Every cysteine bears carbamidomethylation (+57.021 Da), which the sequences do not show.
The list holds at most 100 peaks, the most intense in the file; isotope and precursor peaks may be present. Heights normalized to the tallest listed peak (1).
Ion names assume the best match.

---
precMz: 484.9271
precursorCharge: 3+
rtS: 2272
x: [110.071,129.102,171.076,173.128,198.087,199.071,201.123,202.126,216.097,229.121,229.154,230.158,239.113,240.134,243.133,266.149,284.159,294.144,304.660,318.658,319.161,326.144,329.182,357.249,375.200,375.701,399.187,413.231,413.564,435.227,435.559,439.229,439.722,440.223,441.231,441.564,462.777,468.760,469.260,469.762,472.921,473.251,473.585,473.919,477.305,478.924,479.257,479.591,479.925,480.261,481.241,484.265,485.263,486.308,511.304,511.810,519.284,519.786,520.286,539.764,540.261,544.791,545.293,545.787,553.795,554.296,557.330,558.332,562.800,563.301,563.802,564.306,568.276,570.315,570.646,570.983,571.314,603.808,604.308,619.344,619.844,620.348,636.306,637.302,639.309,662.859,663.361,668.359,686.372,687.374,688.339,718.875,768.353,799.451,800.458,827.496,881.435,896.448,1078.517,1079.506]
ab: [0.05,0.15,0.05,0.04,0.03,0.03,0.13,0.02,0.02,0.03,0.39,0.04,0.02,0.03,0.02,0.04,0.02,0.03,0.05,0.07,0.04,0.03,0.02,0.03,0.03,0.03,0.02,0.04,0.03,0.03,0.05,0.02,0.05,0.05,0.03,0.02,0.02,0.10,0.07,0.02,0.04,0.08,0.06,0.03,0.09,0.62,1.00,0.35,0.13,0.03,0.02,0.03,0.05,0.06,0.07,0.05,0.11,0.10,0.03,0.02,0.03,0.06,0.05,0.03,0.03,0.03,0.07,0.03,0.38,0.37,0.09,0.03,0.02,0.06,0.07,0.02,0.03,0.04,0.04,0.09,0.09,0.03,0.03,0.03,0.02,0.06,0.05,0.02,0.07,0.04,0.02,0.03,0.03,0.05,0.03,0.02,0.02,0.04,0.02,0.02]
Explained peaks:
479.257  prec-NH3+++
478.924  prec-H2O+++
229.154  y2
562.800  y10++
563.301  y10++ iso1
479.591  prec-NH3+++ iso1
479.925  prec-NH3+++ iso2
201.123  SL internal
519.284  y9++
519.786  y9++ iso1
468.760  y8++
619.844  y11++ iso1
619.344  y11++
563.802  y10++ iso2
686.372  y6
318.658  b6-H2O++
469.260  y8++ iso1
557.330  y5
662.859  y12++
799.451  y7
440.223  b8-H2O++ iso1
663.361  y12++ iso1
439.722  b8-H2O++
110.071  H immonium
896.448  b8
230.158  y2 iso1
319.161  b6-H2O++ iso1
603.808  b11-H2O++
413.231  y11+++
173.128  SL-CO internal
604.308  b11-H2O++ iso1
687.374  y6 iso1
413.564  y11+++ iso1
620.348  y11++ iso2
326.144  STH internal
800.458  y7 iso1
480.261  prec-NH3+++ iso3
636.306  b6-H2O
357.249  y3
564.306  y10++ iso3
520.286  y9++ iso2
554.296  y10-H2O++ iso1
199.071  b2-NH3
553.795  y10-H2O++
375.200  b7-H2O++
558.332  y5 iso1
540.261  b10-H2O++ iso1
375.701  b7-H2O++ iso1
198.087  b2-H2O
539.764  b10-H2O++
243.133  LE internal
1079.506  b10-NH3
668.359  y6-H2O
239.113  TH internal
439.229  LSTH internal
1078.517  b10-H2O
481.241  THLE internal
399.187  b4-NH3
202.126  SL internal iso1
216.097  b2
469.762  y8++ iso2
329.182  b3
Candidate: QSLSTHLEAEKPL (99%)
PTMs: none; Formula: C63H105N17O22; Monoisotopic mass: 1451.7620 Da; Share of listed intensity explained: 78%; Backbone bonds with an ion: 10 of 12; From protein: bMERB domain-containing protein 1 (BMERB1, Q96MC5); Location: 5-17; Organism: Homo sapiens

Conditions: Species: Homo sapiens. Fragmentation = HCD.